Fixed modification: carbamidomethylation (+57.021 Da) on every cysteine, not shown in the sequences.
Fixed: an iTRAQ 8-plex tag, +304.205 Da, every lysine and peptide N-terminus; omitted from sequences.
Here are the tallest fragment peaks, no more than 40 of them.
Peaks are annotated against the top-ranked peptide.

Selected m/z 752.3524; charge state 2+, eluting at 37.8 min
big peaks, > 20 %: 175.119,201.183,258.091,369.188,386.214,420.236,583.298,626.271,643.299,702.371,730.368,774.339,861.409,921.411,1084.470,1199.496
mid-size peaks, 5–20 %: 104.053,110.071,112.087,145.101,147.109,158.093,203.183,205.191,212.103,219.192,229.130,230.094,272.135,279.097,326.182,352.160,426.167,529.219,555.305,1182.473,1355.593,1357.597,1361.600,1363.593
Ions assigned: 104.053 -> M immonium; 112.087 -> R-NH3 immonium; 158.093 -> y1-NH3; 175.119 -> y1; 212.103 -> internal PN; 230.094 -> internal PC-CO; 258.091 -> internal PC; 272.135 -> y2-NH3; 369.188 -> y3-NH3; 386.214 -> y3; 420.236 -> b1; 529.219 -> y4-NH3; 555.305 -> a2; 583.298 -> b2; 626.271 -> y5-NH3; 643.299 -> y5; 702.371 -> a3; 730.368 -> b3; 774.339 -> y6; 861.409 -> b4; 921.411 -> y7; 1084.470 -> y8
Best match: DYFMPCPNR - very strong
Modifications: only the fixed ones
Chemical formula: C59[13C]7H98N17[15N]O18S2
Theoretical neutral mass: 1502.6953 Da
Bonds covered: 6 of 8
Neutral mass: 1502.690 Da
Residues the ladder does not order: P5-C6, P7-N8

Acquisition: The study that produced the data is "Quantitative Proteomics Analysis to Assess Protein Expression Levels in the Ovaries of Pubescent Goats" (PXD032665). Biological source: Capra hircus. Sample conditions: strain: Anhui white goat; material: ovary; itraq mix: prepubertal and pubertal ovaries. The protease used was trypsin. Tandem mass spectra were obtained on Q Exactive HF.